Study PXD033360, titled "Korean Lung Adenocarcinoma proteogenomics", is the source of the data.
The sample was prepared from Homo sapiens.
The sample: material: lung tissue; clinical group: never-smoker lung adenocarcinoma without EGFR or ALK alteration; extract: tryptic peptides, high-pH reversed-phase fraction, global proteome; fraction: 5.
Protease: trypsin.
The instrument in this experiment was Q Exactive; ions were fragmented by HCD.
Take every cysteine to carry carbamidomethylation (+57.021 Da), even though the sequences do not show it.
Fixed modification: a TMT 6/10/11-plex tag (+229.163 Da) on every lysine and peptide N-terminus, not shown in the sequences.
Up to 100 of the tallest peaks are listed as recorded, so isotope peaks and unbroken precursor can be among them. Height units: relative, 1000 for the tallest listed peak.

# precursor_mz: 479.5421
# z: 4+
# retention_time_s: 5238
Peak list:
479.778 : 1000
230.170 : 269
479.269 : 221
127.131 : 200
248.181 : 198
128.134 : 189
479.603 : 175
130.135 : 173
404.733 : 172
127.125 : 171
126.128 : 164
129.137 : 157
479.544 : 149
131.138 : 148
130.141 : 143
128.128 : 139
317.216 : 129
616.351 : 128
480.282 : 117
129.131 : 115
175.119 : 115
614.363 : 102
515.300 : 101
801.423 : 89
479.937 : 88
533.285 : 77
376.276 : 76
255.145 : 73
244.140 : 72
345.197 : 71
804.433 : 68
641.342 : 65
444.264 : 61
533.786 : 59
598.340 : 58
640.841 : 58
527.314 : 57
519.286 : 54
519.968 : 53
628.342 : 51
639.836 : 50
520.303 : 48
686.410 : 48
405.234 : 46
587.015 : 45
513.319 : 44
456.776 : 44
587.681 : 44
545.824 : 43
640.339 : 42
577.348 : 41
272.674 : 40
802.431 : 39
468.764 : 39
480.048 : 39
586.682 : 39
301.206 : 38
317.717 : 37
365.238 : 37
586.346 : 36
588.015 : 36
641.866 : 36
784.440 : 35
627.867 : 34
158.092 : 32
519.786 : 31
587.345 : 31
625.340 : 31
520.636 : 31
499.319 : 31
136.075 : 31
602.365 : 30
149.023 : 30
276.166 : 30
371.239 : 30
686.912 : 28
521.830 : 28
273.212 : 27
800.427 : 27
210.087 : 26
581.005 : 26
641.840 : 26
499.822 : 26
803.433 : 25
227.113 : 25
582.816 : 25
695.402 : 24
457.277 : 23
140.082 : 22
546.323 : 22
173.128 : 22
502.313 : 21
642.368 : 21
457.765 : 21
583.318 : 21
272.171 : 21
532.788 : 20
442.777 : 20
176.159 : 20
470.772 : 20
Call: ASRPALSLQETRK, almost certain
Chemical formula: C77[13C]8H149N23[15N]2O24; Theoretical neutral mass: 1914.1416 Da; Precursor error: -1.2 ppm; Share of listed intensity explained: 38%; Backbone bonds with an ion: 9 of 12; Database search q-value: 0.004; Protein: Mitogen-activated protein kinase kinase kinase 2 (MAP3K2, Q9Y2U5); Location: 20-32; Organism: Homo sapiens; Precursor neutral mass: 1914.139 Da; Residues whose order the peaks leave open: S2-R3, P4-A5, T11-R12
Fragment assignments:
126.13,reporter ion
127.13,reporter ion
127.13,reporter ion
128.13,reporter ion
128.13,reporter ion
129.13,reporter ion
129.14,reporter ion
130.14,reporter ion
130.14,reporter ion
131.14,reporter ion
230.17,tag ion
272.67,b3^2+
273.21,a1
301.21,b1
317.22,y3^2+
317.72,y3^2+ M+1
376.28,y1
456.78,b7^2+
457.28,b7^2+ M+1
479.54,precursor^4+
502.31,y6^2+
513.32,b8^2+
527.31,b3-NH3
545.82,y7^2+
546.32,y7^2+ M+1
577.35,b9^2+
602.37,y8^2+
641.87,b10^2+
642.37,b10^2+ M+1
686.41,y10^2+
686.91,y10^2+ M+1
695.40,b5-NH3